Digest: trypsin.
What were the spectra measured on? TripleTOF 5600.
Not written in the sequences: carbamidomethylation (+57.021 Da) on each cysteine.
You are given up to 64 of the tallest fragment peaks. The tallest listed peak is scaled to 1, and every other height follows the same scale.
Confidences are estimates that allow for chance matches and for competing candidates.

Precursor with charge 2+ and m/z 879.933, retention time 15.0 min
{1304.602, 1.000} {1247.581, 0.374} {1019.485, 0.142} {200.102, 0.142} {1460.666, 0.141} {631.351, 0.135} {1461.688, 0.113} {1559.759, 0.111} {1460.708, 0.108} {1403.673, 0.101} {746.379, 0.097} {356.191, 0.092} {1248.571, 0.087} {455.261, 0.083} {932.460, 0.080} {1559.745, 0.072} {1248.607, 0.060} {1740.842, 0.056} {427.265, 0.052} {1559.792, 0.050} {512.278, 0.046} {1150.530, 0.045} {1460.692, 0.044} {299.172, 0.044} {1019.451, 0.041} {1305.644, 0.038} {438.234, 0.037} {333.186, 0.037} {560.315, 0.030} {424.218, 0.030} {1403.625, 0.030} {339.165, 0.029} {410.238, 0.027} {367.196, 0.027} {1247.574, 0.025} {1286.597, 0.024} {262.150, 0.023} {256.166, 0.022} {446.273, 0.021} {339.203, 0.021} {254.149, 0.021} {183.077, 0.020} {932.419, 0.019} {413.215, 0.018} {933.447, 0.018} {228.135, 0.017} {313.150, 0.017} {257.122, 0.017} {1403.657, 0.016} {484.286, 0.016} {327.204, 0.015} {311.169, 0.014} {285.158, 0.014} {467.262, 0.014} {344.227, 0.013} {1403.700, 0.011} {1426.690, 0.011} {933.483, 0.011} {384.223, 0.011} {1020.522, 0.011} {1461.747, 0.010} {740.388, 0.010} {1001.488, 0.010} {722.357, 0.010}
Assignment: AQVGVGPMSWDANLASR
Est. probability: 0.99
Calculated mass: 1757.8519 Da
Measured neutral mass: 1757.851 Da
Ions assigned: {"1304.602": "y12", "1247.581": "y11", "1019.485": "y9", "200.102": "b2", "631.351": "y6", "1559.759": "y15", "1403.673": "y13", "746.379": "y7", "356.191": "b4", "455.261": "b5", "932.460": "y8", "427.265": "a5", "512.278": "b6", "1150.530": "y10", "1460.692": "y14", "299.172": "b3", "438.234": "b5-NH3", "333.186": "y3", "560.315": "y5", "339.165": "b4-NH3", "1286.597": "y12-H2O", "262.150": "y2", "256.166": "int. VGV", "446.273": "y4", "254.149": "int. VGP", "183.077": "b2-NH3", "228.135": "int. QV", "484.286": "a6", "311.169": "int. GVGP", "285.158": "int. QVG", "1426.690": "b14", "384.223": "int. QVGV", "740.388": "b8", "1001.488": "y9-H2O", "722.357": "b8-H2O"}